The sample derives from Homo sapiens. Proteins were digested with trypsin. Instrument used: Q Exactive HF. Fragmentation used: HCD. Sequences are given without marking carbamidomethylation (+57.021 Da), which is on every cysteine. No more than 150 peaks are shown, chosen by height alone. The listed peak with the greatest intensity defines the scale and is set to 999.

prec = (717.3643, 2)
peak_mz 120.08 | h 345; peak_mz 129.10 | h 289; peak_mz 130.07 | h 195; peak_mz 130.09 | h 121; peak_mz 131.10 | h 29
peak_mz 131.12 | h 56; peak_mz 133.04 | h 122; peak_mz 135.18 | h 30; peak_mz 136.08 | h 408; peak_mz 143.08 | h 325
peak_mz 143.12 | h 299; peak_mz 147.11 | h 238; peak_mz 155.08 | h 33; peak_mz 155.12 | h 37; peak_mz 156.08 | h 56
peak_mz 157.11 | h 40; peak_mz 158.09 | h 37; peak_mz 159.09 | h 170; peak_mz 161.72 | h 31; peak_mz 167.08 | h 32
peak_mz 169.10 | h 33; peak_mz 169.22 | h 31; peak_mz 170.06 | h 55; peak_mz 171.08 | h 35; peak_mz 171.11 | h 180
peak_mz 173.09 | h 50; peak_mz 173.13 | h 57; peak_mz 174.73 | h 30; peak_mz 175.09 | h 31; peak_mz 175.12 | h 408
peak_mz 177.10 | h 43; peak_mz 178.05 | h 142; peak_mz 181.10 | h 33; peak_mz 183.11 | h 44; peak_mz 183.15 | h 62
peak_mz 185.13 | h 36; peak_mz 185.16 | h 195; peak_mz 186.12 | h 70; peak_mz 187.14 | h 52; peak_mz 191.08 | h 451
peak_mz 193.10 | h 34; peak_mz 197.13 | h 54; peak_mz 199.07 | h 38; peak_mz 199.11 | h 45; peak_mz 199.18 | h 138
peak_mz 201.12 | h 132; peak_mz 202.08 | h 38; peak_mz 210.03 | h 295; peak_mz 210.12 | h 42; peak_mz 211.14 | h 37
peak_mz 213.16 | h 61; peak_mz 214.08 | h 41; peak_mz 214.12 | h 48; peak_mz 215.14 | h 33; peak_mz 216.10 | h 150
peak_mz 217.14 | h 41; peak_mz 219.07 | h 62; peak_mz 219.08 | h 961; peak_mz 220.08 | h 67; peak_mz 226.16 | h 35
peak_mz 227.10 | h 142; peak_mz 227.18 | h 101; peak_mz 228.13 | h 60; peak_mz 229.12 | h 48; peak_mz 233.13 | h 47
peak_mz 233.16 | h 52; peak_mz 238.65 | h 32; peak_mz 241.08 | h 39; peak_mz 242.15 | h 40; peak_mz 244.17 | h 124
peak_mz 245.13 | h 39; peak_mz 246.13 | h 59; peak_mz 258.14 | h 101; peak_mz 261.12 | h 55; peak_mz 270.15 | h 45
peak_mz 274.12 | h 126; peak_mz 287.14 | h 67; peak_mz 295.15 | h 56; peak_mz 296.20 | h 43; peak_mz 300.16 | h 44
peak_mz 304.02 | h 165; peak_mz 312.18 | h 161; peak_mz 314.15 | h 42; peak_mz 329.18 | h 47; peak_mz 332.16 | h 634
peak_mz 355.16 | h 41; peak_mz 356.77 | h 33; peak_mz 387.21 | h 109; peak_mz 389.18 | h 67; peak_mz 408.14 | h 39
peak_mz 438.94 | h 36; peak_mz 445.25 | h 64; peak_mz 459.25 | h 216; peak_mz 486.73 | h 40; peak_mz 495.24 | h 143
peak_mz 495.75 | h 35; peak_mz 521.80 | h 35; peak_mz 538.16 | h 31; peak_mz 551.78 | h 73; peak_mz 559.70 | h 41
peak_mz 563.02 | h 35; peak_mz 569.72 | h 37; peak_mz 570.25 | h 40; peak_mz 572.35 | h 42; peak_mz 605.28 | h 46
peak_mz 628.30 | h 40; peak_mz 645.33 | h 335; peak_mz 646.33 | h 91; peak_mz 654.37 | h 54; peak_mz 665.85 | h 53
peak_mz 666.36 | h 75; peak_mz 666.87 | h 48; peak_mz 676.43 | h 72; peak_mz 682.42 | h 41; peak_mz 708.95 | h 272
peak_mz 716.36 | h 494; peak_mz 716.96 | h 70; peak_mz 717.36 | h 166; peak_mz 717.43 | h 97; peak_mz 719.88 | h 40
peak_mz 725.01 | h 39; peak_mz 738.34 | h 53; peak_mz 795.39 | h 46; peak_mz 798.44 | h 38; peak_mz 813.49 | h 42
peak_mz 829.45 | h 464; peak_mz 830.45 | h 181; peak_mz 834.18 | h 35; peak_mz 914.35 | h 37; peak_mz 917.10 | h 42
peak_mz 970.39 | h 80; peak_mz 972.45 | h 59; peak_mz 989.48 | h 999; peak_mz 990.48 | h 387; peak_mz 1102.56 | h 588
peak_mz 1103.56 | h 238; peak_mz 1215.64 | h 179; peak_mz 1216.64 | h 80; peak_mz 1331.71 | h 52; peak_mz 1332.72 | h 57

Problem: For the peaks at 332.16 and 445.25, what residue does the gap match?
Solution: Taking the difference yields 113.09, in agreement with leucine or isoleucine (L/I), residue mass 113.08.

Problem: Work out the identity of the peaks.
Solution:
120.08,immonium F
133.04,immonium C(cam)
157.11,y1-18
158.09,y1-17
159.09,immonium W
175.12,y1
185.13,LA internal
191.08,a2
199.18,LL-28 internal
217.14,ML-28 internal
219.08,b2
220.08,b2+i
227.18,LL internal
245.13,ML internal
246.13,LC-28 internal
274.12,LC internal
295.15,y2-17
312.18,y2
314.15,b3-18
332.16,b3
387.21,LLC internal
445.25,b4
459.25,y3
486.73,y7-17^2
495.24,y7^2
495.75,y7^2+i
551.78,y8^2
605.28,b5
628.30,y4-17
645.33,y4
646.33,y4+i
717.36,p^2
829.45,y6
830.45,y6+i
972.45,y7-17
989.48,y7
990.48,y7+i
1102.56,y8
1103.56,y8+i
1215.64,y9
1216.64,y9+i

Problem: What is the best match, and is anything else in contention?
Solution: SMLLCLAWFHR
Estimated probability: 99%

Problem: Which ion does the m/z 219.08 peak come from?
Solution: The annotation at m/z 219.08 is b2, which stands for the first 2 residues (SM), charge 1+.

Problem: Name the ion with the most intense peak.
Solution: Peak m/z 989.48 -> y7: the last 7 residues (CLAWFHR), charge 1+.

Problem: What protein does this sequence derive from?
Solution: Oocyte-expressed protein homolog (OOEP, A6NGQ2), residues 108 to 118.